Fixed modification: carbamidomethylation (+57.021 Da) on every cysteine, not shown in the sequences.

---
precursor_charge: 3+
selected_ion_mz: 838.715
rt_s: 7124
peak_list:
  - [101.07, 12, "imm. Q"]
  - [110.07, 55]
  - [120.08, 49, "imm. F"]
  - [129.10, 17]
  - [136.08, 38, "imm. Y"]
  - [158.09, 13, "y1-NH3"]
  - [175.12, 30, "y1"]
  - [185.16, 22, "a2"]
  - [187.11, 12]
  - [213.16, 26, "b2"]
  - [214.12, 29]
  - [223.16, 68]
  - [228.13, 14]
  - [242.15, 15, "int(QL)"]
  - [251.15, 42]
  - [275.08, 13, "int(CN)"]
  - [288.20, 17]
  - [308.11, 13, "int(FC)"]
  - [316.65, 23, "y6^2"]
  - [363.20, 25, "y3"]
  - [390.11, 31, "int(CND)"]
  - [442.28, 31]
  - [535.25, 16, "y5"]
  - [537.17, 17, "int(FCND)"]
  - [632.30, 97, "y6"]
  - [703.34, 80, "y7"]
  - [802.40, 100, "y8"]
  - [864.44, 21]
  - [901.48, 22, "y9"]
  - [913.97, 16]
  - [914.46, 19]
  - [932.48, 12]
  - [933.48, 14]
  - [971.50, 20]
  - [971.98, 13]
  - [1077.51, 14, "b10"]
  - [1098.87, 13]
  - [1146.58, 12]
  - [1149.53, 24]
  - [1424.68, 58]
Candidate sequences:
1) VIAGDQLGCYFCNDVVAPGDSTR, probable
PTMs: only the fixed ones | Calculated mass: 2513.1315 Da | Cleavages seen: 9 of 22 | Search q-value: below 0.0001 | Neutral mass: 2513.123 Da | Order taken from the database: V1-I2, A3-Y10, F11-D14, G19-D20, S21-T22

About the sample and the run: Species sampled: Dreissena rostriformis bugensis. The sample: material: digestive gland. Digestion: trypsin. Acquisition was done on Q Exactive HF-X.